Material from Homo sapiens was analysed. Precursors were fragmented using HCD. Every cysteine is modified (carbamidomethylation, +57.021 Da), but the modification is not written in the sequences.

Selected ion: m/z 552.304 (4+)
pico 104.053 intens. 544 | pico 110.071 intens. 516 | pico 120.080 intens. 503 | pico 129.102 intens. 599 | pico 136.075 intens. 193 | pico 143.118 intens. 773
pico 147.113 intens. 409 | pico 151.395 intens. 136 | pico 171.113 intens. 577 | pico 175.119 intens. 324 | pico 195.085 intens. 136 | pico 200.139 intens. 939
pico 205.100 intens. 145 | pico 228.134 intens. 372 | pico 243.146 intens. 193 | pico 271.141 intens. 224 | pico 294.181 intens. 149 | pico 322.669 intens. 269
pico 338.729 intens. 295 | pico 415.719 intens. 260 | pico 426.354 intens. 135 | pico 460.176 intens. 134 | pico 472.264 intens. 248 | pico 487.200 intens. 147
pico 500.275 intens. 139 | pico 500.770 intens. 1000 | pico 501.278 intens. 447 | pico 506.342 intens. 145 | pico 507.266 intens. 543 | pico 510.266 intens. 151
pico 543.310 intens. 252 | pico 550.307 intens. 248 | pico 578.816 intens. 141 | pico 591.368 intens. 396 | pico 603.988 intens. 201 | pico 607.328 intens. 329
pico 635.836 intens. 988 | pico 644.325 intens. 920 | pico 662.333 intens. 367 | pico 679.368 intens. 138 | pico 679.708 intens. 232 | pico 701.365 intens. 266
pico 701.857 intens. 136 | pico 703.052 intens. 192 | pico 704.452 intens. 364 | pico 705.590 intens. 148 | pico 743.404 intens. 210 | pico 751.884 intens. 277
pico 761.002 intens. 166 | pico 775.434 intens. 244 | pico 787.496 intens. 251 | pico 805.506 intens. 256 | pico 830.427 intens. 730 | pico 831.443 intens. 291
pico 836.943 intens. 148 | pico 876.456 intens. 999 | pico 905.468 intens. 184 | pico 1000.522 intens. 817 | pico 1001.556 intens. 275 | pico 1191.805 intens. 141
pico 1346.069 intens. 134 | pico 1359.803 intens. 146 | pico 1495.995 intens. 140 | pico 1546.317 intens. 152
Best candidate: VALIHGITMGGGVGLSVHGQFR
Match confidence: very strong, 99%
Elemental formula: C98H160N30O26S; Theoretical neutral mass: 2205.1841 Da; Explained intensity: 61%; Protein: 3-hydroxyisobutyryl-CoA hydrolase, mitochondrial (HIBCH, Q6NVY1); Location: 136-157; Taxon: Homo sapiens; Order not shown by the fragments: G19-F21
Fragment matches: 104.053: immonium M, 110.071: immonium H, 120.080: immonium F, 143.118: a2, 171.113: b2, 175.119: y1, 271.141: int. GGGV, 322.669: y5^2, 415.719: y7^2, 472.264: y8^2, 500.770: y9^2, 507.266: y4, 550.307: y10^2, 578.816: y11^2, 591.368: b6, 603.988: y18^3, 607.328: y12^2, 635.836: y13^2, 644.325: y5, 679.368: y20^3, 679.708: y20^3+i, 701.365: y14^2, 703.052: y21^3, 704.452: b7, 743.404: y6, 751.884: y15^2, 787.496: b8-H2O, 805.506: b8, 830.427: y7, 836.943: y17^2, 905.468: y18^2, 1000.522: y9